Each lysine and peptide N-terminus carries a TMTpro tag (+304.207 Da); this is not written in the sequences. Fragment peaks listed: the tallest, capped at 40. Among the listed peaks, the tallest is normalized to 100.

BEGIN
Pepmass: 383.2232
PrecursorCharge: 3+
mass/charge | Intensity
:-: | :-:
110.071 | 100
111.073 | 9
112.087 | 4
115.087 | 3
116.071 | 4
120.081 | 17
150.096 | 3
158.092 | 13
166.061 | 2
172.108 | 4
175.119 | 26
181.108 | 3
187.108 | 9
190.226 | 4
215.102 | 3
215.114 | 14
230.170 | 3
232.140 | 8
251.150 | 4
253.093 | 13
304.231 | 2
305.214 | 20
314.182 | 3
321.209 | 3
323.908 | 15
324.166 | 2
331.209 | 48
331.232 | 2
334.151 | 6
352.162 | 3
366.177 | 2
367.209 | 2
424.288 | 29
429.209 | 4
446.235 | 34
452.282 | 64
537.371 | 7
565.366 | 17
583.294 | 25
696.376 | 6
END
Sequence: FLHDVGR (0.99)
Modifications: only the fixed ones
Molecular formula: C46[13C]7H83N13[15N]2O13
Theoretical neutral mass: 1146.6470 Da
Intensity explained: 89%
Bond coverage: 6 of 6
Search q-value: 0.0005
Precursor neutral mass: 1146.648 Da
Assigned peaks:
110.071,immonium H
452.282,b1+
331.209,y3+
446.235,y4+
424.288,a1+
175.119,y1+
583.294,y5+
305.214,whole tag
565.366,b2+
120.081,immonium F
215.114,y2-NH3+
253.093,int HD
158.092,y1-NH3+
111.073,immonium H iso1
187.108,int DV-CO
232.140,y2+
537.371,a2+
696.376,y6+
251.150,int LH
112.087,immonium R-NH3
429.209,y4-NH3+
314.182,y3-NH3+
215.102,int DV
352.162,int HDV
366.177,int LHD

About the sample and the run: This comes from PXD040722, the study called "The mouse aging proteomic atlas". Organism of origin: Mus musculus. Recorded for this sample: strain: C57BL/6J; genotype: wild type; mixed in run: ages 6, 15, 24 and 30 months. Peptides were produced with trypsin as the protease. Source instrument: Orbitrap Fusion Lumos.